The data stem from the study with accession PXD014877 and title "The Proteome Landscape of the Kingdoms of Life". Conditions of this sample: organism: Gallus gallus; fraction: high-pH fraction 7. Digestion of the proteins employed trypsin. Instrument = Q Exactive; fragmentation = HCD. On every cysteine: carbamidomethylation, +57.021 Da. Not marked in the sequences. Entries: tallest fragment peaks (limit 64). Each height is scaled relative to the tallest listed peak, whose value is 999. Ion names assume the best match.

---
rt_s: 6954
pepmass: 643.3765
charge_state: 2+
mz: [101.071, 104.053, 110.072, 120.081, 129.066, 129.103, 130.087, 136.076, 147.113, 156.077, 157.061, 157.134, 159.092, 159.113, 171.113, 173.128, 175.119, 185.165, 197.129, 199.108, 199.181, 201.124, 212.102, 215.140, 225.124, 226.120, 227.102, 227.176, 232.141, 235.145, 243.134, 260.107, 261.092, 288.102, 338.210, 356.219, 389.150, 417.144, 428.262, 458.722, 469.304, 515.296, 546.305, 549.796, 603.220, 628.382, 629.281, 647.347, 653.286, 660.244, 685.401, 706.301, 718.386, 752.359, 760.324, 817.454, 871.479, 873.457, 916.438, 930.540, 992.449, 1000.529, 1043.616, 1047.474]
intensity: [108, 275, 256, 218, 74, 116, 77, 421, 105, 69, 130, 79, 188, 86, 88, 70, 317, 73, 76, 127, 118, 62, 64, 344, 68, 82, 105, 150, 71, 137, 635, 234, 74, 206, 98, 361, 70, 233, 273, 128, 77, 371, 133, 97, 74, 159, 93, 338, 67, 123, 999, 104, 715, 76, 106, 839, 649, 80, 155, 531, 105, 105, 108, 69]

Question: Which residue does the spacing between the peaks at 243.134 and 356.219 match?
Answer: The match is leucine or isoleucine (L/I): gap 113.085, residue mass 113.084.

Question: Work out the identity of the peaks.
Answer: 175.119 (y1), 215.140 (a2), 225.124 (b2-H2O), 243.134 (b2), 338.210 (b3-H2O), 356.219 (b3), 469.304 (b4), 546.305 (y5), 647.347 (y6), 718.386 (y7), 817.454 (y8), 930.540 (y9), 1043.616 (y10)

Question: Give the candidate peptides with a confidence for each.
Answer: ELIIVATSAVNR
Probability correct: 99%
Lower-ranked matches: none in contention